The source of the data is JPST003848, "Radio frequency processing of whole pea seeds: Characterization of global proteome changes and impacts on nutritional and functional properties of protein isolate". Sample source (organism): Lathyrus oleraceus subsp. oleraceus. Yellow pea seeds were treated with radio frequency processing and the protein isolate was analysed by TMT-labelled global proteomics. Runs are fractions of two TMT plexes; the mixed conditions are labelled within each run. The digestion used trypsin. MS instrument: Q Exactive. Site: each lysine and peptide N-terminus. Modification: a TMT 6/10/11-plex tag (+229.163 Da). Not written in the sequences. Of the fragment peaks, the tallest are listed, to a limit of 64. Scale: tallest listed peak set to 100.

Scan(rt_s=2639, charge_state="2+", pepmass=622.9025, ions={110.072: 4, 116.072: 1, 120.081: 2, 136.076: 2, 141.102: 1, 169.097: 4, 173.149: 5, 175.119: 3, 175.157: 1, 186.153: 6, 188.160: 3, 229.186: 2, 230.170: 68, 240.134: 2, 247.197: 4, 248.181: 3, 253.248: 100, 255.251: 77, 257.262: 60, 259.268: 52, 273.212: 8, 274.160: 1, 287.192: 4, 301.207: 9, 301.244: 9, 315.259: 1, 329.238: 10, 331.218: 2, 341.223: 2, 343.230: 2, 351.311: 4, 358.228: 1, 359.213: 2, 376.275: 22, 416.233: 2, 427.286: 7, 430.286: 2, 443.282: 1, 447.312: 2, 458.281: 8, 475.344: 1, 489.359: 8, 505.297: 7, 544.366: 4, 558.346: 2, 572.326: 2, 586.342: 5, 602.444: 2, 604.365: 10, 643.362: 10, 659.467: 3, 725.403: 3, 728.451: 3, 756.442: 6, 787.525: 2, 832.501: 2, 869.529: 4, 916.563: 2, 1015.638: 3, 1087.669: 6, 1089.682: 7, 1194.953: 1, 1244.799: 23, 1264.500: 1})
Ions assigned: 376.275 y1 +K, 489.359 y2 +I, 602.444 y3 +I, 659.467 y4 +G, 787.525 y5 +Q, 916.563 y6 +E, 329.238 b1 +V, 458.281 b2 +E, 586.342 b3 +Q, 643.362 b4 +G, 756.442 b5 +I, 869.529 b6 +I, 301.244 a1, 430.286 a2, 558.346 a3, 728.451 a5, 1244.799 precursor, 230.170 tag ion
Top hit: VEQGIIK, probability 0.99
Modified residues: only the fixed ones; Theoretical neutral mass: 1243.7906 Da; Matched intensity: 31%; Cleavages seen: 6 of 6; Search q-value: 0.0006; From protein: Elongation factor Tu (KIW84_032255, A0A9D4XX16); Position in protein: 291-297; Neutral mass: 1243.790 Da; Residues the ladder does not order: none